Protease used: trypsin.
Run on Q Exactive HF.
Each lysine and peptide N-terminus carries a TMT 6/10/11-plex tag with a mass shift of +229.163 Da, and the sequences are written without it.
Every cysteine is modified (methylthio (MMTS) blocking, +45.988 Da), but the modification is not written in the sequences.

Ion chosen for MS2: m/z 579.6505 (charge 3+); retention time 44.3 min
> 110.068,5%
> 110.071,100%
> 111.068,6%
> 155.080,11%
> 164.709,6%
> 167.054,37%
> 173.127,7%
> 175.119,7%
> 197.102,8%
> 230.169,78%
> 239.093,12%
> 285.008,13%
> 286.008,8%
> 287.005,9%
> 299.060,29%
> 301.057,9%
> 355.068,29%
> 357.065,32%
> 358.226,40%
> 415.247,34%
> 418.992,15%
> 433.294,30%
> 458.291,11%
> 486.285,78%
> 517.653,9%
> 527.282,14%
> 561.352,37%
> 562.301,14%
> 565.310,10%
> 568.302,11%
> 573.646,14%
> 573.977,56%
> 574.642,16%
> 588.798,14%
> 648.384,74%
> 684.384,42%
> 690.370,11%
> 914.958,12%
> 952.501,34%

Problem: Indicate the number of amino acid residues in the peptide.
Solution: 13 residues long.

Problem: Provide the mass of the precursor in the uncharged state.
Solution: Result 1735.930 Da; calc: (m/z − 1.00728) × 3.

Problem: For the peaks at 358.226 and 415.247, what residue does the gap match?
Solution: For a gap of 57.021, the match is glycine (G), with residue mass 57.021.

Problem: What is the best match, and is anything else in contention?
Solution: QGAPTPGNHSQGK (secure)

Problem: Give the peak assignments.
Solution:
imm H: 110.071
internal PG: 155.080
whole tag: 230.169
b1+: 358.226
b2+: 415.247
y2+: 433.294
a3+: 458.291
b3+: 486.285
y8++: 527.282
y3+: 561.352
precursor-H2O+++: 573.646
precursor-NH3+++: 573.977
b10++: 588.798
y4+: 648.384
b5+: 684.384
b8+: 952.501

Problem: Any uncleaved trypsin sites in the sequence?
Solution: No site was missed.